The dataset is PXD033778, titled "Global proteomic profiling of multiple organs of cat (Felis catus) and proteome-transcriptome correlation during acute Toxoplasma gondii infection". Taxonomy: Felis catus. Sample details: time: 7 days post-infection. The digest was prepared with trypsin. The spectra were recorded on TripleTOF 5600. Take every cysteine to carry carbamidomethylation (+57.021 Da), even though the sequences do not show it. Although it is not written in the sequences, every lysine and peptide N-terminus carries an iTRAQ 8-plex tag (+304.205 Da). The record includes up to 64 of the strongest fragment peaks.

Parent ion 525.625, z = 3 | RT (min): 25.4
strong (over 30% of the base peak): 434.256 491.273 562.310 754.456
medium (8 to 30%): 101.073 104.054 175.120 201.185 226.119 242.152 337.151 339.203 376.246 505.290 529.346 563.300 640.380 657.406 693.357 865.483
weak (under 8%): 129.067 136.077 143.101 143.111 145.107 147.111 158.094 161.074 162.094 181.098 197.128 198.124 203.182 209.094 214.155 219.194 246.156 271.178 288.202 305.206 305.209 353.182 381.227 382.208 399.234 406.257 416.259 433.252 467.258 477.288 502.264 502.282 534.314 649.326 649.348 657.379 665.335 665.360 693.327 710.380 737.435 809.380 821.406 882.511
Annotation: 754.46: y6, 562.31: b3, 434.26: b1, 505.29: b2, 226.12: internal QP, 529.35: y4, 175.12: y1, 657.41: y5, 693.36: b4, 104.05: M immonium, 640.38: y5-NH3, 339.20: internal PQL, 865.48: y7-NH3, 665.36: a4, 467.26: internal QPQL, 158.09: y1-NH3, 416.26: y3, 406.26: a1, 821.41: b5, 271.18: y2-NH3, 129.07: internal AG, 288.20: y2, 198.12: internal QP-CO, 399.23: y3-NH3, 882.51: y7, 534.31: a3, 737.44: y6-NH3, 433.25: y7-NH3++
Ranked matches:
#1 EAGMQPQLQIR - high, 99%
Monoisotopic mass: 1573.8553 Da; Matched intensity: 69%; Bond coverage: 10 of 10; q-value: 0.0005; Species: Felis catus; Measured neutral mass: 1573.853 Da; Residues whose order the peaks leave open: none